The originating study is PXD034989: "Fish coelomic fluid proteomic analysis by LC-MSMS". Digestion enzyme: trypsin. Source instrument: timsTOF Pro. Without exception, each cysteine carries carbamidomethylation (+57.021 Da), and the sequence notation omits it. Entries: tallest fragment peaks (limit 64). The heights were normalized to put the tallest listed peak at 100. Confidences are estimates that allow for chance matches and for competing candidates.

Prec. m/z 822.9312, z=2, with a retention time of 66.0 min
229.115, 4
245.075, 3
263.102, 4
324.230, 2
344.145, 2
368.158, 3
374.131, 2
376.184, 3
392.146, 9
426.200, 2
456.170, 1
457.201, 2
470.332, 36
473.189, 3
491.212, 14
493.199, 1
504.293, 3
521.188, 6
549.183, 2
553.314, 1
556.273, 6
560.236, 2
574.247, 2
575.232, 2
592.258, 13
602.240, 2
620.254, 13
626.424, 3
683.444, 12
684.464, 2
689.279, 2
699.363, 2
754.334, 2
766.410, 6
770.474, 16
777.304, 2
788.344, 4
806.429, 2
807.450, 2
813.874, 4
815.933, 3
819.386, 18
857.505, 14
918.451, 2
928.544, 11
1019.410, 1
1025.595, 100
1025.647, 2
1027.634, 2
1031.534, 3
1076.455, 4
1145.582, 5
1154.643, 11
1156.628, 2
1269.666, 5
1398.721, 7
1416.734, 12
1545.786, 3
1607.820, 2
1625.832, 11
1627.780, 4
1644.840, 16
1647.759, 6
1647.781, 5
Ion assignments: 470.33 -> y4 | 626.42 -> y6 +GV | 683.44 -> y7 +G | 770.47 -> y8 +S | 857.51 -> y9 +S | 928.54 -> y10 +A | 1025.60 -> y11 +P | 1154.64 -> y12 +E | 1269.67 -> y13 +D | 1416.73 -> y14 +F | 1545.79 -> y15 +E | 229.12 -> b2 +VE | 376.18 -> b3 +F | 491.21 -> b4 +D | 620.25 -> b5 +E | 788.34 -> b7 +PA | 1076.46 -> b11 | 504.29 -> y11-H2O++ | 1398.72 -> y14-H2O | 602.24 -> b5-H2O | 592.26 -> a5 | 1644.84 -> precursor | 245.08 -> internal DE | 263.10 -> internal FD | 374.13 -> internal EFD-H2O | 392.15 -> internal EFD | 457.20 -> internal PASSGG | 521.19 -> internal EFDE
Top hit: VEFDEPASSGGVPILK
Posterior probability: 99%
PTMs: none | Theoretical neutral mass: 1643.8407 Da | Matched intensity: 74% | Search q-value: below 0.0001 | Observed mass: 1643.848 Da | Residues the ladder does not order: P13-K16